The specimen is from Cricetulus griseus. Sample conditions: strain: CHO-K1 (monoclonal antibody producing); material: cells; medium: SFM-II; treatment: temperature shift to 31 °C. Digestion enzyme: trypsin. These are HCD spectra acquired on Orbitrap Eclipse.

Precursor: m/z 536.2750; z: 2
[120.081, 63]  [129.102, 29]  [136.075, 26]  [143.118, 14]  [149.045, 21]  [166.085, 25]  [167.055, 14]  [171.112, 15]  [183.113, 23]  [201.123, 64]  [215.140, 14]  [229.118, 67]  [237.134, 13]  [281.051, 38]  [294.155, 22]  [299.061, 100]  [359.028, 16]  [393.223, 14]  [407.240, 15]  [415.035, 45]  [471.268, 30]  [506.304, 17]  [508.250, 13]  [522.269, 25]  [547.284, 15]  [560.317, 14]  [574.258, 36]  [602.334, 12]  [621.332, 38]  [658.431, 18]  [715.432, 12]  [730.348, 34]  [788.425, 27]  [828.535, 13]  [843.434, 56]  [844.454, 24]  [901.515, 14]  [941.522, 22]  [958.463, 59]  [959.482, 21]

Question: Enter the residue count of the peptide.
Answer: 10 amino acid residues.

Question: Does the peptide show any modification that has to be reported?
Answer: None to report.

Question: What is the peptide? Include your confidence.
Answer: IDLGVHVDGF
Est. probability: 0.99

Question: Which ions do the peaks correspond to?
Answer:
ion	m/z
immonium F	120.08
y1+	166.09
a2+	201.12
b2+	229.12
internal GVH	294.16
internal GVHV	393.22
internal LGVH	407.24
y5+	574.26
y7+	730.35
y8+	843.43
y9+	958.46